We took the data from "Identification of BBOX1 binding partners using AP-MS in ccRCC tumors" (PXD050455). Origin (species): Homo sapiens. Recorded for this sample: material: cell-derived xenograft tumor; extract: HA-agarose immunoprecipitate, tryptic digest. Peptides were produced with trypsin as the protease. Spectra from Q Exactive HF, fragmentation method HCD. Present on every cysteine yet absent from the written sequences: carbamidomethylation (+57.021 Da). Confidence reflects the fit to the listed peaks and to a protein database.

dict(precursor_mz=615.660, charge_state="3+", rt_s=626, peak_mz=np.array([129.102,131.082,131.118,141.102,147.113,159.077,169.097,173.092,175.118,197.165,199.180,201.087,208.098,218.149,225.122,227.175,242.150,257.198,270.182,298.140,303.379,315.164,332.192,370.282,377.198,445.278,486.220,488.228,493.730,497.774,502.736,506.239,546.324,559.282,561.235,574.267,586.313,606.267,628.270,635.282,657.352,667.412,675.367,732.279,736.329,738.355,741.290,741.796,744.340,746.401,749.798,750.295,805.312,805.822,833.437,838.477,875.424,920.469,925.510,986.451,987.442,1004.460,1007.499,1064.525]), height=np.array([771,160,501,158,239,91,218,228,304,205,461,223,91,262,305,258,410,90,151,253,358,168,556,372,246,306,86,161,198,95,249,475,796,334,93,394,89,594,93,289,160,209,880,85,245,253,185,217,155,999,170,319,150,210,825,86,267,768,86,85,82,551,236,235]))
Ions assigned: 147.113 [y1], 218.149 [y2], 332.192 [y3], 445.278 [y4], 546.324 [y5], 675.367 [y6], 746.401 [y7], 833.437 [y8], 920.469 [y9], 1007.499 [y10], 1064.525 [y11], 738.355 [y15^2], 257.198 [b2], 129.102 [b2^2], 370.282 [b3], 667.412 [b6], 838.477 [b8], 925.510 [b9], 315.164 [y3-17], 657.352 [y6-18], 497.774 [b10-18^2], 131.082 [internal SA-28], 141.102 [internal PA-28], 159.077 [internal SA], 169.097 [internal PA], 173.092 [internal AE-28], 201.087 [internal AE], 298.140 [internal PAE]
Putative peptide: KKLPAENGSSSAETLNAK
Conf.: 99%
Modifications: none
Formula: C77H133N23O29
Calculated monoisotopic mass: 1843.9640 Da
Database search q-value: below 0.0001
Protein match: Myosin light chain kinase, smooth muscle (MYLK, Q15746)
Position in protein: 989-1006
Organism: Homo sapiens
Measured neutral mass: 1843.958 Da
Residues the ladder does not order: P4-E6